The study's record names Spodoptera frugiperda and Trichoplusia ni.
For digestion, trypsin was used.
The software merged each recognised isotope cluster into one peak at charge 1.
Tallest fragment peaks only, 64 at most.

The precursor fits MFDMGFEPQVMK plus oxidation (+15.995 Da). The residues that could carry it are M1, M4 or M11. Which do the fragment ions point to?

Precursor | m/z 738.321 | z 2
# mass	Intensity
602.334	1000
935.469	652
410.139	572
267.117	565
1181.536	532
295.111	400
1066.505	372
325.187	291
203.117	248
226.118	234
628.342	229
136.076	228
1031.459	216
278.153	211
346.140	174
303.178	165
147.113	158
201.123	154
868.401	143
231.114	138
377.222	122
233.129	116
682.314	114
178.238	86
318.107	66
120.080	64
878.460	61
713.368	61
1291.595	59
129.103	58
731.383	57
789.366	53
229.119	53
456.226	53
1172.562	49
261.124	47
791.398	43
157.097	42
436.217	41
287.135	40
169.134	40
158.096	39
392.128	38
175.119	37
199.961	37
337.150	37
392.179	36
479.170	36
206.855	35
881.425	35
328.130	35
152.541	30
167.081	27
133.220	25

The modified residue is M1: M(+15.99)FDMGFEPQVMK. It is M1, and not M4, that fits b2 at 295.111, b3 at 410.139 and y10 at 1181.536. Modification at M1 explains b3 at 410.139, y5 at 602.334 and y8 at 935.469; modification at M11 does not.

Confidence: 0.99
Identified fragments:
y5 602.33
y8 935.47
b3 410.14
a2 267.12
y10 1181.54
b2 295.11
y9 1066.51
int. PQV 325.19
int. PQ 226.12
y2 278.15
b3-CH4SO 346.14
y1 147.11
b2-CH4SO 231.11
y3 377.22
imm F 120.08
y6-H2O 713.37
y1-H2O 129.10
y6 731.38
int. PQVM 456.23
y2-NH3 261.12
b3-H2O 392.13